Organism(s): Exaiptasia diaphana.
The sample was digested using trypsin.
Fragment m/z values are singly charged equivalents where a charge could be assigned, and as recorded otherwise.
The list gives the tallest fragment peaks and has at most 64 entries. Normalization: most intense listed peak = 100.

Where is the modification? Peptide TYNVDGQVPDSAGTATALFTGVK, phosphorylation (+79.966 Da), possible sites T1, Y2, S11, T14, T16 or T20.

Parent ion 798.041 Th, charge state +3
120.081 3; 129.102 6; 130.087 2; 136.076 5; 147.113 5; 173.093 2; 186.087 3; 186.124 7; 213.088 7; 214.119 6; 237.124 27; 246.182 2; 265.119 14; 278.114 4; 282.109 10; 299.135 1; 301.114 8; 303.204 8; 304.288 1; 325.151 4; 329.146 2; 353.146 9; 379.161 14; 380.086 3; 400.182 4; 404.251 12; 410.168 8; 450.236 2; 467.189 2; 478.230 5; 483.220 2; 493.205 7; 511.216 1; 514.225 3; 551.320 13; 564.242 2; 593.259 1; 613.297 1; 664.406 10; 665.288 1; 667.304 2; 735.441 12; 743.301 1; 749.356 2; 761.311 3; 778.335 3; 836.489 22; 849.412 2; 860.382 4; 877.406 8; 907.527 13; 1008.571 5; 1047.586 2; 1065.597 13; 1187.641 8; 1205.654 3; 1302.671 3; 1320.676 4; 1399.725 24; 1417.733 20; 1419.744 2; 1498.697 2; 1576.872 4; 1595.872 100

S11 bears the modification, and the peptide is TYNVDGQVPDS(ph)AGTATALFTGVK. The site that agrees with y10 at 1008.571 and y11 at 1065.597 is S11 and not T14. Putting the modification on S11 matches y8 at 836.489, y9 at 907.527 and y11 at 1065.597; putting it on T16 does not. Checked against b2 at 265.119, b3 at 379.161 and b8 at 877.406: S11 fits, no fit for Y2.

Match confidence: almost certain
Marked peaks: 147.113 [y1], 246.182 [y2], 303.204 [y3], 404.251 [y4], 551.320 [y5], 664.406 [y6], 735.441 [y7], 836.489 [y8], 907.527 [y9], 1008.571 [y10], 1065.597 [y11], 265.119 [b2], 379.161 [b3], 478.230 [b4], 593.259 [b5], 778.335 [b7], 877.406 [b8], 129.102 [y1-H2O], 130.087 [y1-NH3], 1047.586 [y11-H2O], 1205.654 [y13-H3PO4], 1320.676 [y14-H3PO4], 1417.733 [y15-H3PO4], 1498.697 [y15-NH3], 749.356 [y15-H2O²⁺], 761.311 [b7-NH3], 860.382 [b8-NH3], 237.124 [a2], 450.236 [a4], 849.412 [a8], 173.093 [internal TA], 186.087 [internal GQ], 186.124 [internal NV-CO], 213.088 [internal PD], 214.119 [internal NV], 278.114 [internal YN], 301.114 [internal DGQ], 329.146 [internal NVD], 380.086 [internal PDS(ph)], 400.182 [internal VDGQ], 120.081 [imm(F)], 136.076 [imm(Y)]